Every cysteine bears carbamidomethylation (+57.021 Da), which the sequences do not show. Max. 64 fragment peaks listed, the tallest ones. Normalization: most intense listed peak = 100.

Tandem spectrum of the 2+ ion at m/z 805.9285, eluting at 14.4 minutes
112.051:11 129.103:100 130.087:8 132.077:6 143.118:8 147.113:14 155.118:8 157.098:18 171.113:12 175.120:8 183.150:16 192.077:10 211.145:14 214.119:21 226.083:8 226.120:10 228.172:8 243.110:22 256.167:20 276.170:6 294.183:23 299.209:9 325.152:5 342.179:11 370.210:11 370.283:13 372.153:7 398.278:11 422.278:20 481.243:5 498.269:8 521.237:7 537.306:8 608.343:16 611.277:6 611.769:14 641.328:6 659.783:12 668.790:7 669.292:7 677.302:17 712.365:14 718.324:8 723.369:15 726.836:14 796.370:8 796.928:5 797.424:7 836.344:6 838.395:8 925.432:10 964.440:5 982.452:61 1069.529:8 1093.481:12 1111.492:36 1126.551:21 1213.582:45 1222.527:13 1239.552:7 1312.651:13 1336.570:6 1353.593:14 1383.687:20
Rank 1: KVAVSGSGNVATYTTR [99%]
Modifications: none
Bonds covered: 9 of 15
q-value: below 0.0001
Stretches of unproven order: K1-V2, S7-V10, T12-T14
Explained peaks:
175.12 → y1
211.15 → b2-NH3
228.17 → b2
276.17 → y2
299.21 → b3
342.18 → int(GNVA)
370.28 → a4
398.28 → b4
641.33 → y5
712.37 → y6
796.93 → prec-H2O++
797.42 → prec-NH3++
1069.53 → y10
1126.55 → y11
1213.58 → y12
1312.65 → y13
1383.69 → y14
Probable second peptide in the scan: GVVNQEGSDDADKFK (2+), giving y1 147.11, b2 157.10, b3 256.17, y2 294.18, b4 370.21, y3 422.28, b5 498.27, y4 537.31, y5 608.34, y6 723.37, y7 838.40, y8 925.43, y9 982.45, y10 1111.49, y11 1239.55, y12 1353.59

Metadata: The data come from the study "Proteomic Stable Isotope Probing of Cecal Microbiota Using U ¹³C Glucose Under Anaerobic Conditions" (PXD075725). Proteomic stable isotope probing was used to identify active members of mouse cecal microbiota that assimilate carbon from glucose. Cecal microbiota were incubated anaerobically in deoxygenated M9 medium with 100% U-13C glucose, and proteins were analysed by metaproteomics to measure 13C incorporation. Experimental condition: organism: mouse cecal microbiota; treatment: 100% U-13C glucose labelling; medium: deoxygenated M9 medium with 0.3 g/L sodium thioglycolate; setting: anaerobic incubation. Proteins were digested with trypsin. How were the spectra acquired? On Orbitrap Fusion Lumos, using HCD.